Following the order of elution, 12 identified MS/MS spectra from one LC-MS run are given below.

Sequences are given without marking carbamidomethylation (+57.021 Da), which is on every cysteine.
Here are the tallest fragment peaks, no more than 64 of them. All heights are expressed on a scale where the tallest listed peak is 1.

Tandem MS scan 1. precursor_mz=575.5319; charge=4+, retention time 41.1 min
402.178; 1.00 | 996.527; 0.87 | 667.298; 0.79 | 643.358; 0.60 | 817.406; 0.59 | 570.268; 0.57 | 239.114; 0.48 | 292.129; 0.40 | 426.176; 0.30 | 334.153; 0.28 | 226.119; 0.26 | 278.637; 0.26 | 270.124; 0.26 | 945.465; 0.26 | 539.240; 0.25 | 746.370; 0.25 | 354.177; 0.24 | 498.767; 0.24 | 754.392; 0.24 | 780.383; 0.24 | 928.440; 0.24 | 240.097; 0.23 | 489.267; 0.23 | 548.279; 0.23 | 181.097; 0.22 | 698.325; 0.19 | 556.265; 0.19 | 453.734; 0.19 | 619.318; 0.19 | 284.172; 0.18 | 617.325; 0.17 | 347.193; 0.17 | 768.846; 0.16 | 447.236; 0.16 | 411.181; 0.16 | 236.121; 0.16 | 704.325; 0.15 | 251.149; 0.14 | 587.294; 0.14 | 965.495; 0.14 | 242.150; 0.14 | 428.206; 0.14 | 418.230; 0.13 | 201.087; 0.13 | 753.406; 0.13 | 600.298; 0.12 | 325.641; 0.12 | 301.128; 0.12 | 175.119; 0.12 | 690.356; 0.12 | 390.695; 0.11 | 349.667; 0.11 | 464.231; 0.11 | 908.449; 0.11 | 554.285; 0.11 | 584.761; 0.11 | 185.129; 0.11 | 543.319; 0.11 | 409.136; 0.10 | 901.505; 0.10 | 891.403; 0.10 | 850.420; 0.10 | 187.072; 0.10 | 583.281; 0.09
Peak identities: y2 at 284.17 | y3 at 447.24 | y5 at 643.36 | y8 at 996.53 | y8^2 at 498.77 | b2 at 239.11 | b3 at 402.18 | b5 at 570.27 | b6 at 698.33 | b6^2 at 349.67 | y6-17 at 754.39 | y9-17^2 at 554.29 | QPQ internal at 354.18
Putative IDs:
#1 THYPAQQGEYQPQQPVYHK [probable, 90%]
Modifications: none; Formula: C104H147N29O31; Share of listed intensity explained: 34%; Cleavages seen: 8 of 18

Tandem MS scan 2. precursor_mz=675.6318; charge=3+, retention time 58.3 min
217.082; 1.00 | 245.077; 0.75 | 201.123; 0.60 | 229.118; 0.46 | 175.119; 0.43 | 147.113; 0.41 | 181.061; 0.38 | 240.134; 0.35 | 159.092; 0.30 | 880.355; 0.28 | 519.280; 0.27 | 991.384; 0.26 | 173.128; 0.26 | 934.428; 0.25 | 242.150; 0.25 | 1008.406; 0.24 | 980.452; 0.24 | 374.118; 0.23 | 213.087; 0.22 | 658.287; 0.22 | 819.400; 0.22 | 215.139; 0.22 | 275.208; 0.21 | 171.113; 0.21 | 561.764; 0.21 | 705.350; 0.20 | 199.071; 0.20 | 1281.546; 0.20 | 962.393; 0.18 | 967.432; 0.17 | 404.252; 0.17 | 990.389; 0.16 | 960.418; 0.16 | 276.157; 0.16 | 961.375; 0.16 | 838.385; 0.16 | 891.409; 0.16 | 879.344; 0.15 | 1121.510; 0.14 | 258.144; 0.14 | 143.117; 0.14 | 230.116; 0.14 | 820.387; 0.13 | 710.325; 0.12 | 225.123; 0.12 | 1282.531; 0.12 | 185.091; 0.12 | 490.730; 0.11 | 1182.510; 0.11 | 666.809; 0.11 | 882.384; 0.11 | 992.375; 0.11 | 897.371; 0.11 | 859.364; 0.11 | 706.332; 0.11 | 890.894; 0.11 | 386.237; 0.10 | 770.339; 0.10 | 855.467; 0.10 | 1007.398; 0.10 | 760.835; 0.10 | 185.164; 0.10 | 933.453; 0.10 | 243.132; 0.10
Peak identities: y1 at 147.11 | y2 at 275.21 | y3 at 404.25 | y4 at 519.28 | y5 at 705.35 | y6 at 819.40 | y7 at 934.43 | y10 at 1281.55 | b2 at 245.08 | b3 at 374.12 | b7 at 859.36 | b8 at 960.42 | y3-18 at 386.24 | y12-18^2 at 760.84 | y14-17^2 at 882.38 | a2 at 217.08 | imm. W at 159.09
Putative IDs:
#1 DEELEKDTMDNWDEKK [secure, 99%]
Modifications: none; Formula: C84H129N21O35S; Share of listed intensity explained: 35%; Cleavages seen: 12 of 15

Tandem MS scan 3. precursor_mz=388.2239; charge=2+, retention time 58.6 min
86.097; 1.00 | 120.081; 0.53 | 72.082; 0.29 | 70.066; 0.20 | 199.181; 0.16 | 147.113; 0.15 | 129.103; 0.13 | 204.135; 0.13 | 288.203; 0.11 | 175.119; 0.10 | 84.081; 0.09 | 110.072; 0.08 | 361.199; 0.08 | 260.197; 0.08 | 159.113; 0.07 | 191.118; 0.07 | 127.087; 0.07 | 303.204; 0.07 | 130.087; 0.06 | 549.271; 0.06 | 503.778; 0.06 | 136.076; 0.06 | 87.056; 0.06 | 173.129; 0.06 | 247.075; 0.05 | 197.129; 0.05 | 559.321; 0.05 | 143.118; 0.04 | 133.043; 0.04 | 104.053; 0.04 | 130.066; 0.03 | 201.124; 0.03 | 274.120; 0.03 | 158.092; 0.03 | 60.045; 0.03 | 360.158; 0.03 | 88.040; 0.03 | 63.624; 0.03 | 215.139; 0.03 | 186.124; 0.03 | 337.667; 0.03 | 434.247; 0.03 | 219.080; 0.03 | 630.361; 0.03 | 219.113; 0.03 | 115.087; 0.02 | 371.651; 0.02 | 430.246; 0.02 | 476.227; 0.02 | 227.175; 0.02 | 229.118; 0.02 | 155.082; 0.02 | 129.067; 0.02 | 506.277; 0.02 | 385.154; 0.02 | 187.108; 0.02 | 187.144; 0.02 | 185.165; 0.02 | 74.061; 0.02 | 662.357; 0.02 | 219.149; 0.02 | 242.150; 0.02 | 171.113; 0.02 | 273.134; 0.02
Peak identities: y1 at 147.11 | y2 at 204.14 | y3 at 303.20 | y4 at 434.25 | y5 at 549.27 | y6 at 662.36 | b2 at 227.18 | y1-18 at 129.10 | y1-17 at 130.09 | y2-18 at 186.12 | y2-17 at 187.11 | a2 at 199.18 | LD-28 internal at 201.12 | DM-28 internal at 219.08 | LD internal at 229.12 | DM internal at 247.08 | LDM internal at 360.16 | imm. V at 72.08 | imm. K-17 at 84.08 | imm. L/I at 86.10 | imm. D at 88.04 | imm. M at 104.05
Putative IDs:
#1 LLDMVGK [secure, 99%]
Modifications: none; Formula: C34H62N8O10S; Share of listed intensity explained: 51%; Cleavages seen: 6 of 6

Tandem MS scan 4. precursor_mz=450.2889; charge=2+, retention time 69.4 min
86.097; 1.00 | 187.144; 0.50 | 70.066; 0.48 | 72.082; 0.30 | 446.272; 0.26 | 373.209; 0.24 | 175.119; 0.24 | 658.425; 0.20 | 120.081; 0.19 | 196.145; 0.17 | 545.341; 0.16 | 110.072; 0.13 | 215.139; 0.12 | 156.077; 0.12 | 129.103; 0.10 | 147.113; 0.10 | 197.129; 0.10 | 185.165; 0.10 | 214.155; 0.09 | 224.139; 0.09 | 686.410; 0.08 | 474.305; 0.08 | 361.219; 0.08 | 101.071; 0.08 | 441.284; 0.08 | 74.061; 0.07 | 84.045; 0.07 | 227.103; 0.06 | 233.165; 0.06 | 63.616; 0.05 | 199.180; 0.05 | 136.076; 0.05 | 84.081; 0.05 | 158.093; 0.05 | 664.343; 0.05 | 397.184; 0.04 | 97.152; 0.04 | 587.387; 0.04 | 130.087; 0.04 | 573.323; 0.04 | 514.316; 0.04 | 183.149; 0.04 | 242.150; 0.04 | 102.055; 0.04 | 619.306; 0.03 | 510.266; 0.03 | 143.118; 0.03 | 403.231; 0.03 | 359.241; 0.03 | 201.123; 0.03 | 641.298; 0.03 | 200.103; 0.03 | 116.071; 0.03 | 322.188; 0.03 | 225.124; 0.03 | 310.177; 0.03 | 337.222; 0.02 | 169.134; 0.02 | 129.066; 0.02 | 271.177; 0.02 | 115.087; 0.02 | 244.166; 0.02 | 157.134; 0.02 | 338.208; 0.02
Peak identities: y1 at 175.12 | y3 at 359.24 | y4 at 446.27 | y5 at 545.34 | y6 at 658.43 | b2 at 242.15 | y1-17 at 158.09 | y2-17 at 271.18 | b2-18 at 224.14 | b2-17 at 225.12 | b3-18 at 337.22 | b3-17 at 338.21 | a1 at 101.07 | a2 at 214.16 | precursor-18^2 at 441.28 | imm. V at 72.08 | imm. Q-17 at 84.05 | imm. L/I at 86.10
Putative IDs:
#1 QLLVSALR [secure, 99%]
Modifications: none; Formula: C40H74N12O11; Share of listed intensity explained: 42%; Cleavages seen: 5 of 7

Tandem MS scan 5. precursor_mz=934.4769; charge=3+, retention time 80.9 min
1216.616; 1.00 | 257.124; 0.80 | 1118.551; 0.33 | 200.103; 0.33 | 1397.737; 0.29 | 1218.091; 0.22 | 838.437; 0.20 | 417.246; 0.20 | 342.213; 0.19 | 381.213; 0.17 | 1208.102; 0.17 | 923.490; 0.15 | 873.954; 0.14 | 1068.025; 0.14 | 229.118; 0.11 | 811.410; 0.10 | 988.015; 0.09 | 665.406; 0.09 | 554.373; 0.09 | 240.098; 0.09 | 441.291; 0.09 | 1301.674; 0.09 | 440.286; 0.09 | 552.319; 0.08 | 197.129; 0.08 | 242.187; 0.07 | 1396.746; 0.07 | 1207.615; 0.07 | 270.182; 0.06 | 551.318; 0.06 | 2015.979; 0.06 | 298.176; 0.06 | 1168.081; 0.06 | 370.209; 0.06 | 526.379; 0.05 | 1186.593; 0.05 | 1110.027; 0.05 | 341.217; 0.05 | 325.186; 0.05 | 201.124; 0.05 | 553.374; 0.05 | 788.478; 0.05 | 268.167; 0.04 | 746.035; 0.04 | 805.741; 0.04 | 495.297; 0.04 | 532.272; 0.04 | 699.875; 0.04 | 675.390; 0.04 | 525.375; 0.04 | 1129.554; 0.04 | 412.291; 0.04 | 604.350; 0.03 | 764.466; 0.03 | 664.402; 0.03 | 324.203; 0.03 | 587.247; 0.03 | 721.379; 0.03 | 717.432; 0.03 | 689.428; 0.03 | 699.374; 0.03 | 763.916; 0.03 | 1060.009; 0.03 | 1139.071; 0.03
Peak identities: y3 at 417.25 | y4 at 532.27 | y11^2 at 721.38 | y13^2 at 838.44 | y14^2 at 873.95 | y15^2 at 923.49 | y16^2 at 988.02 | y17^2 at 1068.03 | y18^2 at 1118.55 | y19^2 at 1168.08 | y20^2 at 1216.62 | y22^2 at 1301.67 | b2 at 200.10 | b3 at 257.12 | b4 at 370.21 | y18-17^2 at 1110.03 | y20-18^2 at 1207.62 | y20-17^2 at 1208.10 | b3-17 at 240.10 | a4 at 342.21 | PV internal at 197.13 | VT internal at 201.12 | EV internal at 229.12 | GLP internal at 268.17 | PVT internal at 298.18 | PVTCE internal at 587.25
Putative IDs:
#1 AQGLPVTCEVAPHHLFLNREDLER [secure, 99%]
Modifications: only the fixed ones; Formula: C122H193N37O37S; Share of listed intensity explained: 65%; Cleavages seen: 13 of 23

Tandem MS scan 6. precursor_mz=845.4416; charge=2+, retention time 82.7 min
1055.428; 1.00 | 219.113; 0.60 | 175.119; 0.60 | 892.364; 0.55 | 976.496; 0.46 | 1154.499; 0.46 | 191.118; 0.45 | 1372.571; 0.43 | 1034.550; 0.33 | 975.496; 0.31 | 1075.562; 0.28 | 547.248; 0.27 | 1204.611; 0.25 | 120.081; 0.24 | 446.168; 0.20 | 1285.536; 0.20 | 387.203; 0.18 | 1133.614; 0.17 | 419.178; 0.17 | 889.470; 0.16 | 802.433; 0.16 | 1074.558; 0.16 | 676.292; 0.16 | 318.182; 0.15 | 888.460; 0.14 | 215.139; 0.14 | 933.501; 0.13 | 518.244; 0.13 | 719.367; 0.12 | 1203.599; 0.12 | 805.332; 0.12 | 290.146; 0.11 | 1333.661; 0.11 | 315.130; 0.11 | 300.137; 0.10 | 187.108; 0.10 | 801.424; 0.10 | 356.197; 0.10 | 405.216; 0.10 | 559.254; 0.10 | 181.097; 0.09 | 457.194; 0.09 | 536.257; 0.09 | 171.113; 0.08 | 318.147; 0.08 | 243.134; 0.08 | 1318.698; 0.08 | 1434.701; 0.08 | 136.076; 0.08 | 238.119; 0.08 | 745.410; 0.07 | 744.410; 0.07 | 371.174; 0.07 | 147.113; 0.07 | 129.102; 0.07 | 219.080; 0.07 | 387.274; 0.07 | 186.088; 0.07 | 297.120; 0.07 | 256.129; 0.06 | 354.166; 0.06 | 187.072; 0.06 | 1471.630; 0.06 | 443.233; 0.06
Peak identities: y1 at 175.12 | y6 at 719.37 | y8 at 933.50 | y9 at 1034.55 | y10 at 1133.61 | y12 at 1318.70 | b2 at 243.13 | b3-18 at 354.17 | a2 at 215.14
Putative IDs:
#1 ELEGQVTTLSQEVTR [probable, 90%]
Modifications: none; Formula: C70H120N20O28; Share of listed intensity explained: 15%; Cleavages seen: 7 of 14

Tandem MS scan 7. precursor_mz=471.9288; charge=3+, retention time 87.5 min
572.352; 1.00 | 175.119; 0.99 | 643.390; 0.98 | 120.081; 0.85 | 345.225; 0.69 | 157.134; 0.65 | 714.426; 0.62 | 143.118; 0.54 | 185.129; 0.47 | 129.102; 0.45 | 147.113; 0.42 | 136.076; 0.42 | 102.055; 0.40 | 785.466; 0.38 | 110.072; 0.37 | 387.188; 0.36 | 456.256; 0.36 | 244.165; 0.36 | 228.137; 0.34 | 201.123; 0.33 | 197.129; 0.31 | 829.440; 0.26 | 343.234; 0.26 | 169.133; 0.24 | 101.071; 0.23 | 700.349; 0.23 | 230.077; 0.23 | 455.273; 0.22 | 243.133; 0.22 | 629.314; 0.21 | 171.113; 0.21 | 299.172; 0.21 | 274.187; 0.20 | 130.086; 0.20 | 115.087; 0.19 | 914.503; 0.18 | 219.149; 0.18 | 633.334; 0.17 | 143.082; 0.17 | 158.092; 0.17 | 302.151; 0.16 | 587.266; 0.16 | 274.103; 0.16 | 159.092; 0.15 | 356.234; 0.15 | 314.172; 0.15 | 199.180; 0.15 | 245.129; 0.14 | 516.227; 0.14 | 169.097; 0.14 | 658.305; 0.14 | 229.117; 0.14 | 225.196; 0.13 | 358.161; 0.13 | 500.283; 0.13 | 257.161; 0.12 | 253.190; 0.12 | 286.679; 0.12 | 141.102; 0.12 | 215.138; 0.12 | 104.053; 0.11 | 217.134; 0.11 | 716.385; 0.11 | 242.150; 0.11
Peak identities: y1 at 175.12 | y2 at 274.19 | y3 at 345.23 | y5 at 572.35 | y5^2 at 286.68 | y6 at 643.39 | y7 at 714.43 | y8 at 785.47 | y9 at 914.50 | b2 at 185.13 | b4 at 387.19 | b6 at 629.31 | b7 at 700.35 | y1-17 at 158.09 | y2-17 at 257.16 | y4-18 at 455.27 | y4-17 at 456.26 | a2 at 157.13 | a3 at 244.17 | AA-28 internal at 115.09 | AA internal at 143.08 | AV-28 internal at 143.12 | AV internal at 171.11 | DI-28 internal at 201.12 | IE-28 internal at 215.14 | DI internal at 229.12 | AAV internal at 242.15 | IE internal at 243.13 | ASD internal at 274.10 | AVQ internal at 299.17 | IEA internal at 314.17 | DIE internal at 358.16 | imm. Q at 101.07 | imm. E at 102.06
Putative IDs:
#1 LASDIEAAAVQAVR [secure, 99%]
Modifications: none; Formula: C60H104N18O21; Share of listed intensity explained: 63%; Cleavages seen: 10 of 13

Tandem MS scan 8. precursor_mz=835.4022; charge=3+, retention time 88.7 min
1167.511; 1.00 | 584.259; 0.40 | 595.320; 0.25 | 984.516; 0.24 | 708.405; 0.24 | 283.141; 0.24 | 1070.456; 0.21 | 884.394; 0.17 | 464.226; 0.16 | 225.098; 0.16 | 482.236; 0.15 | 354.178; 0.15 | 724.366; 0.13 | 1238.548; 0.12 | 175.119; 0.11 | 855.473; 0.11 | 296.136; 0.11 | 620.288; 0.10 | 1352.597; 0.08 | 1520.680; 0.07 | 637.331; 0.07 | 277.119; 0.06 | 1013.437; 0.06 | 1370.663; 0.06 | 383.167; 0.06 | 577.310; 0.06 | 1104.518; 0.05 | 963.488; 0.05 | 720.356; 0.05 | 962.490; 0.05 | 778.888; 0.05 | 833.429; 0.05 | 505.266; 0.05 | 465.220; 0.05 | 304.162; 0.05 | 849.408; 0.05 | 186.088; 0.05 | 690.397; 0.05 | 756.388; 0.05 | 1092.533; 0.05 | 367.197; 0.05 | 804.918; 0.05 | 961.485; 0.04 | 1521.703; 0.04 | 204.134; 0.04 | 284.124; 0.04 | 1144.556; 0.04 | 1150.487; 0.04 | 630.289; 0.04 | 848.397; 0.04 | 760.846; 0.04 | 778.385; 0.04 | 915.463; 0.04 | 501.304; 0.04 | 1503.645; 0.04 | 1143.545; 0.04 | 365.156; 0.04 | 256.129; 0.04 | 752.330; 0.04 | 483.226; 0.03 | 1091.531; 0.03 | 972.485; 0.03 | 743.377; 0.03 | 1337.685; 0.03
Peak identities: y1 at 175.12 | y2 at 304.16 | y5 at 637.33 | y6 at 724.37 | y7 at 884.39 | y8 at 1013.44 | y9 at 1070.46 | y10 at 1167.51 | y10^2 at 584.26 | y11 at 1238.55 | y12 at 1352.60 | y14 at 1520.68 | y14^2 at 760.85 | b2 at 225.10 | b3 at 296.14 | b4 at 383.17 | b5 at 482.24 | b6 at 595.32 | b7 at 708.41 | b8 at 855.47 | b9 at 984.52 | b13 at 1337.69 | y10-17 at 1150.49 | y14-17 at 1503.65 | y14-17^2 at 752.33 | b4-18 at 365.16 | b5-18 at 464.23 | b6-18 at 577.31 | b7-18 at 690.40 | AN internal at 186.09 | FE internal at 277.12 | PAN internal at 283.14 | PGE internal at 284.12 | PANA internal at 354.18
Putative IDs:
#1 SHASVIIFEPANAPGECSGYIER [secure, 99%]
Modifications: only the fixed ones; Formula: C109H166N30O36S; Share of listed intensity explained: 78%; Cleavages seen: 18 of 22

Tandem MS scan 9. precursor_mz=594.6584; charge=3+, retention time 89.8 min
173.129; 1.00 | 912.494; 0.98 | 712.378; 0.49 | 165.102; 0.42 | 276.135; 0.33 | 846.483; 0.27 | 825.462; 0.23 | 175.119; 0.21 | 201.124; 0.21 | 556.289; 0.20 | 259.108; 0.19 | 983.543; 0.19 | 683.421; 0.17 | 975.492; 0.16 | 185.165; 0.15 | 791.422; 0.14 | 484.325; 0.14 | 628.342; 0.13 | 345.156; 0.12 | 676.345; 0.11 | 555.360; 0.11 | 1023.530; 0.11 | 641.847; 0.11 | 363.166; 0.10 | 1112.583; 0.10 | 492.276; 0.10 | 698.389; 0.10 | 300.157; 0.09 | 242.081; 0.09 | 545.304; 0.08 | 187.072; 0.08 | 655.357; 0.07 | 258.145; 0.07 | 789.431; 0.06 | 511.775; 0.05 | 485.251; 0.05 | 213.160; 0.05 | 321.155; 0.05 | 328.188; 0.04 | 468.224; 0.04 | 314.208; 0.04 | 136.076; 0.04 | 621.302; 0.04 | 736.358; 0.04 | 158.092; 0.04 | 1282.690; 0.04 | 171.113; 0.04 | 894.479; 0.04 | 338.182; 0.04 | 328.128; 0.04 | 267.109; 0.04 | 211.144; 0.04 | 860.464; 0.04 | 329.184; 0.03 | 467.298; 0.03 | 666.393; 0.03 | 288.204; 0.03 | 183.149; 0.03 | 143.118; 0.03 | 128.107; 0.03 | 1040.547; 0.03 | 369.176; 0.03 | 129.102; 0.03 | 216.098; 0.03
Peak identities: y1 at 175.12 | y4 at 484.33 | y5 at 555.36 | y6 at 683.42 | y7 at 846.48 | y8 at 983.54 | y8^2 at 492.28 | y9 at 1112.58 | y11 at 1282.69 | y11^2 at 641.85 | y12^2 at 698.39 | y14^2 at 791.42 | b2 at 201.12 | b3 at 258.15 | y1-17 at 158.09 | y4-17 at 467.30 | y6-17 at 666.39 | b4-18 at 369.18 | a2 at 173.13 | LGE internal at 300.16 | YQA internal at 363.17 | imm. Y at 136.08
Putative IDs:
#1 SLGELGLEHYQAPLVR [secure, 99%]
Modifications: none; Formula: C80H128N22O24; Share of listed intensity explained: 40%; Cleavages seen: 11 of 15

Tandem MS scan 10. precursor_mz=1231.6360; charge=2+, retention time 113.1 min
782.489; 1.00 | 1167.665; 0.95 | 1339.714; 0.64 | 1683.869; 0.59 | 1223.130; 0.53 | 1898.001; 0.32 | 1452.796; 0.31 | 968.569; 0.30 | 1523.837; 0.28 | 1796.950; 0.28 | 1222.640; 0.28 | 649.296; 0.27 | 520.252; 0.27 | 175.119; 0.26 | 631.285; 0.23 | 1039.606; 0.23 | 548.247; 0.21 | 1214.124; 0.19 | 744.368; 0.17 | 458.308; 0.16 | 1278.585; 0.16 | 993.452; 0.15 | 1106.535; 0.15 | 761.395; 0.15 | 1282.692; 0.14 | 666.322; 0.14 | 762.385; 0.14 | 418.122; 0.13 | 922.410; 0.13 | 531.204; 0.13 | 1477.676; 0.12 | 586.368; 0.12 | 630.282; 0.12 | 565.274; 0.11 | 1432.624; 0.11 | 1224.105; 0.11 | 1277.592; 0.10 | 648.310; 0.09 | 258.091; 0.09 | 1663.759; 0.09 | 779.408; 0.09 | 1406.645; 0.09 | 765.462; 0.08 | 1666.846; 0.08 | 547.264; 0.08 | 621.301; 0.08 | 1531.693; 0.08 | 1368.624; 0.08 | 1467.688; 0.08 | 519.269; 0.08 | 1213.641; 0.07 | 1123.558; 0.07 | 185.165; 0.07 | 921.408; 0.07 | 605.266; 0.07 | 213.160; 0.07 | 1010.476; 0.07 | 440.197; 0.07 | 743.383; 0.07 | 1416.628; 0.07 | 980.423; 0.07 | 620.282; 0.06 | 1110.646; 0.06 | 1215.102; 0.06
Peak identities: y1 at 175.12 | y4 at 458.31 | y5 at 586.37 | y7 at 782.49 | y8 at 968.57 | y9 at 1039.61 | y10 at 1110.65 | y11 at 1167.67 | y12 at 1282.69 | y13 at 1339.71 | y14 at 1452.80 | y15 at 1523.84 | y16 at 1683.87 | y17 at 1796.95 | y18 at 1898.00 | b5 at 565.27 | b6 at 666.32 | b7 at 779.41 | b9 at 1010.48 | b10 at 1123.56 | b12^2 at 648.31 | y7-17 at 765.46 | y16-17 at 1666.85 | b5-18 at 547.26 | b5-17 at 548.25 | b6-17 at 649.30 | b7-18 at 761.40 | b7-17 at 762.39 | b8-17 at 922.41 | b9-17 at 993.45 | b10-17 at 1106.54 | b12-18 at 1277.59 | b12-17 at 1278.59 | b14-17 at 1406.65 | b15-17 at 1477.68 | b16-17 at 1663.76 | precursor-18^2 at 1222.64 | precursor-17^2 at 1223.13
Putative IDs:
#1 QIEGHTICALGDGAAWPVQGLIR [secure, 99%]
Modifications: only the fixed ones; Formula: C108H172N32O32S; Share of listed intensity explained: 77%; Cleavages seen: 15 of 22

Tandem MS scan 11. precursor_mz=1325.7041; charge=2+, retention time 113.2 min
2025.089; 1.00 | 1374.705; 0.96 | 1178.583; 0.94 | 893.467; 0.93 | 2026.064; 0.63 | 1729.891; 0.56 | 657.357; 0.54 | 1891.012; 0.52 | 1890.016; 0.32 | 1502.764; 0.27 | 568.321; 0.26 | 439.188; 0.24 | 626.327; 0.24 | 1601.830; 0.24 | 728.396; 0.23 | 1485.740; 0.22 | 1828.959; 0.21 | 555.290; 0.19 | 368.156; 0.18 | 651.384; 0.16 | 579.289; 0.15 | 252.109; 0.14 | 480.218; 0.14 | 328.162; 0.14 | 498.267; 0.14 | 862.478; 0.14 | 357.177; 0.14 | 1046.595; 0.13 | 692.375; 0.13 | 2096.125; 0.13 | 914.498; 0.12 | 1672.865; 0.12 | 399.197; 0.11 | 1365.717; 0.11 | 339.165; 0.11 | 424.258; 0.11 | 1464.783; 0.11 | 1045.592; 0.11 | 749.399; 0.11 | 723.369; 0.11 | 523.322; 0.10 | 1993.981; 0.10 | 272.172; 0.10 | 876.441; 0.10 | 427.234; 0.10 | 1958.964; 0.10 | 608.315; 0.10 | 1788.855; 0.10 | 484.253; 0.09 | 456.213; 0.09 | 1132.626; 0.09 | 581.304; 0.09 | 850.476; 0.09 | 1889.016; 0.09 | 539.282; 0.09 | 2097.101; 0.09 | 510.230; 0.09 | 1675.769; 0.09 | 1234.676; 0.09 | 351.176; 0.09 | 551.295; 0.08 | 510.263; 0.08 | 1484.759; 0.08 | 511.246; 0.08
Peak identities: y2 at 272.17 | y5 at 568.32 | y8 at 893.47 | y11 at 1178.58 | y13 at 1374.71 | y14 at 1502.76 | y15 at 1601.83 | y16 at 1672.87 | y17 at 1729.89 | y18 at 1828.96 | y20 at 2025.09 | y21 at 2096.13 | b6 at 484.25 | b7 at 555.29 | b8 at 626.33 | y5-17 at 551.30 | y8-17 at 876.44 | y14-17 at 1485.74 | b4-17 at 339.17 | b8-18 at 608.32 | VQPV internal at 424.26 | PVVGAV internal at 523.32
Putative IDs:
#1 AVQGGAAAPVVGAVQPVPGMPPMPQAPR [secure, 99%]
Modifications: none; Formula: C117H192N34O32S2; Share of listed intensity explained: 52%; Cleavages seen: 13 of 27
Probable co-eluting peptide: HNVEVLGILSDDVETDSVAPGENLK (2+, m/z 1325.67): b2 at 252.11 | b3 at 351.18 | b4 at 480.22 | b5 at 579.29 | y6 at 657.36 | b6 at 692.38 | y7 at 728.40 | b7 at 749.40 | b8 at 862.48 | y9 at 914.50 | y16 at 1675.77 | y17 at 1788.86 | y19 at 1958.96 | b19 at 1993.98

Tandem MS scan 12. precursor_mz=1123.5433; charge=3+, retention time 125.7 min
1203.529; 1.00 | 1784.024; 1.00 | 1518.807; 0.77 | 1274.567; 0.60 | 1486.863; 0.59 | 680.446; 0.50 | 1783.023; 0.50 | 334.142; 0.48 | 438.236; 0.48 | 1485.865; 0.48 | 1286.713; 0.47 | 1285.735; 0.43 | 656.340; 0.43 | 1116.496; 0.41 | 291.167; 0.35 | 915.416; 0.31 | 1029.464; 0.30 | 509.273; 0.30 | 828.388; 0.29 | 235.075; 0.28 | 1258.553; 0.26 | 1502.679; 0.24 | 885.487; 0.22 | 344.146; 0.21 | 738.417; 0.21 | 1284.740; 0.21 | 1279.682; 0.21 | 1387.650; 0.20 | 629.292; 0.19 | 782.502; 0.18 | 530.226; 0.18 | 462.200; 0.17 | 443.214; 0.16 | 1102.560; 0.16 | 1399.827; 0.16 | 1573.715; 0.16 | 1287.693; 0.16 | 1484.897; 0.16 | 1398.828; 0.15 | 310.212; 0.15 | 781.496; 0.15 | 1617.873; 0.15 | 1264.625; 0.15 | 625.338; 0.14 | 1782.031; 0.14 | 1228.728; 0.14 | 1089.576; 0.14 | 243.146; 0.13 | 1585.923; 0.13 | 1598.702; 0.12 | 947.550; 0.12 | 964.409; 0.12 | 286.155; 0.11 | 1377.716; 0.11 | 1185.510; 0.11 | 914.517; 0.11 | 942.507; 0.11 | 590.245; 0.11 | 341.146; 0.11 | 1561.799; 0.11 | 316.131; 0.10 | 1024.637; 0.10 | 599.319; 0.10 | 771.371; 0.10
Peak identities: y3 at 291.17 | y4 at 438.24 | y5 at 509.27 | y6 at 656.34 | y7 at 771.37 | y8 at 828.39 | y9 at 915.42 | y10 at 1029.46 | y11 at 1116.50 | y12 at 1203.53 | y13 at 1274.57 | y14 at 1387.65 | y15 at 1502.68 | y16 at 1573.72 | b6 at 625.34 | b7 at 738.42 | b8 at 885.49 | b9 at 942.51 | b10 at 1089.58 | b16 at 1561.80 | y12-18 at 1185.51 | a9 at 914.52 | PVL internal at 310.21
Putative IDs:
#1 GENKPVLFGFGSGTGLSFADLASSNSGDFAFGSK [secure, 99%]
Modifications: none; Formula: C151H222N38O50; Share of listed intensity explained: 39%; Cleavages seen: 20 of 33
Probable co-eluting peptide: M(+15.99)SVQPTVSLGGFEITPPVVLR (2+, m/z 1122.12): b2 at 235.08 | b3 at 334.14 | b4 at 462.20 | y6 at 680.45 | y7 at 781.50 | y12 at 1284.74

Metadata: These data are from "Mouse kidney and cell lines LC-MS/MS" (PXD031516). Sample source (organism): Mus musculus. The study characterises ZNG1 (a COG0523 GTPase) as a zinc metallochaperone that activates the zinc metalloprotease METAP1 and regulates cellular zinc homeostasis. Mouse tissues from wild-type and Zng1 knockout mice, some fed a low-zinc diet, were analysed by shotgun and targeted or data-independent proteomics. Only a single wild-type run is deposited here. Sample details: genotype: wild type. Digestion of the proteins employed trypsin. The experiment used HCD for fragmentation.